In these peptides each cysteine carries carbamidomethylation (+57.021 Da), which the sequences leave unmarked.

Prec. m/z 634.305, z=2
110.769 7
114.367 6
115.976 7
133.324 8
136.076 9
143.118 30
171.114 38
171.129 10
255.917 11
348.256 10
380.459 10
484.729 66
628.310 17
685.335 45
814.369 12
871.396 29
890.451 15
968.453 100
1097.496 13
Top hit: AVEPGEGPRPGSD (0.99)
Mods: none
Explained intensity: 79%
Bonds covered: 6 of 12
Protein match: C2 domain-containing protein 2 (C2CD2, Q9Y426)
Protein positions: 49-61
Taxon: Homo sapiens
Measured neutral mass: 1266.595 Da
Order not fixed by the main ion series: A1-V2, P8-D13
Fragment matches:
| m/z | ion |
|---|---|
| 143.118 | a2 |
| 171.114 | b2 |
| 484.729 | y10++ |
| 628.310 | y6 |
| 685.335 | y7 |
| 814.369 | y8 |
| 871.396 | y9 |
| 968.453 | y10 |
| 1097.496 | y11 |

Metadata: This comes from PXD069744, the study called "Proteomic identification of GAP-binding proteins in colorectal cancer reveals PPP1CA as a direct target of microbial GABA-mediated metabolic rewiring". The specimen is from Homo sapiens. Sample details: strain: RKO; material: cell lysate; health: colorectal cancer; treatment: vehicle (DMSO). Proteins were digested with trypsin. Setup: Orbitrap Fusion Lumos, HCD.